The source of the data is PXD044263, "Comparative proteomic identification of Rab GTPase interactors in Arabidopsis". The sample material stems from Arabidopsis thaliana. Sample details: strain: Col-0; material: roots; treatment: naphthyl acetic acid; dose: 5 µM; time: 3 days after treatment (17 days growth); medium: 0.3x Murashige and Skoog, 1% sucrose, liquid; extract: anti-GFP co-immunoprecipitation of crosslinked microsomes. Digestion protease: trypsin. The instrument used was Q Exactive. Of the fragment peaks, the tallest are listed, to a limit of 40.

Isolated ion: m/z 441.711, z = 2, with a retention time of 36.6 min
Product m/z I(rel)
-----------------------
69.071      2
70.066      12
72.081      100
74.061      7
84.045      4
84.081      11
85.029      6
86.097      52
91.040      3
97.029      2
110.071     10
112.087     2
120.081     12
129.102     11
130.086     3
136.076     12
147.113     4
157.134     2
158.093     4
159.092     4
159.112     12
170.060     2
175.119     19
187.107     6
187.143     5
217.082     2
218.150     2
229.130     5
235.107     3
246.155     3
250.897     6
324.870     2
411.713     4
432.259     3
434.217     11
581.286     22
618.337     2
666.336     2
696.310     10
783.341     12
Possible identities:
#1 VSDFGMAR: 99%
Formula: C37H59N11O12S
Theoretical neutral mass: 881.4065 Da
Matched intensity: 55%
Order not shown by the fragments: G5-M6
Peak assignments: 175.12 -> y1, 246.16 -> y2, 434.22 -> y4, 581.29 -> y5, 696.31 -> y6, 783.34 -> y7, 187.11 -> b2, 158.09 -> y1-NH3, 229.13 -> y2-NH3, 159.11 -> a2, 72.08 -> imm. V, 112.09 -> imm. R-NH3, 120.08 -> imm. F